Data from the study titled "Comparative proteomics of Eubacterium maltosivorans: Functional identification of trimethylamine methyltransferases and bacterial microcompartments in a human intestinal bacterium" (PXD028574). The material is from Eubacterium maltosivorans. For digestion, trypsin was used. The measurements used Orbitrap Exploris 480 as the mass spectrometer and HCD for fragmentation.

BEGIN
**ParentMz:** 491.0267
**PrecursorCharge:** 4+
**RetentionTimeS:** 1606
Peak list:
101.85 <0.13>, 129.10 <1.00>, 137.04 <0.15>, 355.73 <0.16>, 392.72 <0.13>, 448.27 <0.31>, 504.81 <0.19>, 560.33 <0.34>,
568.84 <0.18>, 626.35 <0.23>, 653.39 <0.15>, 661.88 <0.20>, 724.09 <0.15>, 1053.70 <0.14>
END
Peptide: VKPAENADQILEHLKGKA
Certainty: fairly high
Other contenders: n/a
Theoretical neutral mass: 1960.0742 Da
Cleavages seen: 5 of 17
From protein: thioredoxin-dependent peroxiredoxin (CPZ25_019545, A0A4P9CCP9)
Position in protein: 137-154
Taxon: Eubacterium maltosivorans
Explained peaks: 448.27 [y8^2], 504.81 [y9^2], 560.33 [y10-NH3^2], 568.84 [y10^2], 626.35 [y11^2], 661.88 [y12^2]